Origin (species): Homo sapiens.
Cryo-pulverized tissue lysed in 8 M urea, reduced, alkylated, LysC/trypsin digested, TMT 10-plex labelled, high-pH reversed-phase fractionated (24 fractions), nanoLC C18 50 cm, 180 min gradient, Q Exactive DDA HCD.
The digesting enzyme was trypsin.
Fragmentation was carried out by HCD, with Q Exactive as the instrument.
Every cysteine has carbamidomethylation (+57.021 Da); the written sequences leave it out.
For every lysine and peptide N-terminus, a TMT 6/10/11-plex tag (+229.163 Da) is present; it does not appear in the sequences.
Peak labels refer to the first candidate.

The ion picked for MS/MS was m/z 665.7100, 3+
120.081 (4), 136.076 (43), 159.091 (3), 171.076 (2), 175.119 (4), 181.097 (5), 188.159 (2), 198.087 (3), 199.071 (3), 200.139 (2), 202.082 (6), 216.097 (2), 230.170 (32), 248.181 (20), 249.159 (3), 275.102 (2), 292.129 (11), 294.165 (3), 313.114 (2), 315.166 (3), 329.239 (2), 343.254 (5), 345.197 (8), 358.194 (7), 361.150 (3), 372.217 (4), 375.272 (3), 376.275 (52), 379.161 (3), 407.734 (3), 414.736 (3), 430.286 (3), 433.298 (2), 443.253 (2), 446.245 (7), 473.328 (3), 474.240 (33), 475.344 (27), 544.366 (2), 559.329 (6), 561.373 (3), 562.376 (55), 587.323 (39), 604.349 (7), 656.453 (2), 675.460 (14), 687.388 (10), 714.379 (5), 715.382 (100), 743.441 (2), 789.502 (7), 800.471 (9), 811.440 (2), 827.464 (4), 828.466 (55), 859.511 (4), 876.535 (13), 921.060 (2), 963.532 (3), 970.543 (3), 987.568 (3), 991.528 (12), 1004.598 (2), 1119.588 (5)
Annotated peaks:
| m/z | ion |
|---|---|
| 715.38 | b4 |
| 562.38 | y3 |
| 828.47 | b5 |
| 376.28 | y1 |
| 136.08 | Imm-Y |
| 587.32 | b3 |
| 474.24 | b2 |
| 230.17 | whole tag |
| 475.34 | y2 |
| 675.46 | y4 |
| 876.54 | y6 |
| 991.53 | b6 |
| 292.13 | int(YQ) |
| 687.39 | a4 |
| 800.47 | a5 |
| 345.20 | b1 |
| 789.50 | y5 |
| 446.25 | a2 |
| 559.33 | a3 |
| 202.08 | int(SN) |
| 1119.59 | b7 |
| 859.51 | y6-NH3 |
| 987.57 | y7-NH3 |
| 198.09 | int(QS-H2O) |
| 963.53 | a6 |
| 315.17 | int(SNL) |
| 361.15 | int(YQS-H2O) |
| 379.16 | int(YQS) |
| 216.10 | int(QS) |
| 544.37 | y3-H2O |
| 811.44 | b5-NH3 |
| 1004.60 | y7 |
Call: DEIQIYQSNLSVK
Certainty: confident
Modifications: only the fixed ones; Formula: C83[13C]8H149N19[15N]2O28; Theoretical neutral mass: 1994.1090 Da; Error: -0.4 ppm; Explained intensity: 83%; Bond coverage: 12 of 12; From protein: Secernin-3 (SCRN3, Q0VDG4)